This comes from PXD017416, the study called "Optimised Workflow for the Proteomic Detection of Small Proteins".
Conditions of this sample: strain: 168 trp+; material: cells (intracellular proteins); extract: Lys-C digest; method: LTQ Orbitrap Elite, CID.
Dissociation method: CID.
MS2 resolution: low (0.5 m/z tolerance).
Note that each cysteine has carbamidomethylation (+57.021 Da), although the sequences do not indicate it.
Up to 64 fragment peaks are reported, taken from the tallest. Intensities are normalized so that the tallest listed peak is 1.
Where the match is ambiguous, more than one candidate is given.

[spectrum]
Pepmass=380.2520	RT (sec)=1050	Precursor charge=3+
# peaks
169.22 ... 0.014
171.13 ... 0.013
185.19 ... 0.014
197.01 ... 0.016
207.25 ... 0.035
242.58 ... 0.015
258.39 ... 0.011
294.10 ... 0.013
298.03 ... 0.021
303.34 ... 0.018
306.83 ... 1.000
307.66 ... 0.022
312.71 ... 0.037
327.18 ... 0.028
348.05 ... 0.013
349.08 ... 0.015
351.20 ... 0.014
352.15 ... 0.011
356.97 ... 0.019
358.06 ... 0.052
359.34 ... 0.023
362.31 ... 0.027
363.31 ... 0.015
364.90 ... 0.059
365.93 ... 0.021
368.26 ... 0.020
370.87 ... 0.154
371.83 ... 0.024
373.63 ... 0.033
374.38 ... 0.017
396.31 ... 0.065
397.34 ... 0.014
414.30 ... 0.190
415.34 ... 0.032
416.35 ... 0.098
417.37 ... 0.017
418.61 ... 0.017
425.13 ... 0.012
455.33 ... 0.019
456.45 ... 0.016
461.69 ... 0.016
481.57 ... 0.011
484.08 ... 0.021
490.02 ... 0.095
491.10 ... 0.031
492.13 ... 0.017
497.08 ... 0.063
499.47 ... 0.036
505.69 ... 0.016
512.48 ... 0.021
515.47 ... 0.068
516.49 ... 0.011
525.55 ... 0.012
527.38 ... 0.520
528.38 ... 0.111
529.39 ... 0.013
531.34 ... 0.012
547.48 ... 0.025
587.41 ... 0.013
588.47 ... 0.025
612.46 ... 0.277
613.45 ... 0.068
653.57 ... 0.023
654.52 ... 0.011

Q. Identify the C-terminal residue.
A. Lysine (K).

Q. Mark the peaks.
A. 306.83 is y5++ | 312.71 is b6++ | 327.18 is b3 | 362.31 is b7++ | 396.31 is b4-H2O | 397.34 is b4-H2O 13C | 414.30 is b4 | 415.34 is b4 13C | 416.35 is y3 | 417.37 is y3 13C | 515.47 is y4 | 516.49 is y4 13C | 527.38 is b5 | 528.38 is b5 13C | 612.46 is y5 | 613.45 is y5 13C

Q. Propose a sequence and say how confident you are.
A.
- RAVSIPVLRK, probability 99%

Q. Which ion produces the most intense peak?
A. At m/z 306.83 the ion is y5++, which denotes the last 5 residues (PVLRK), charge 2+.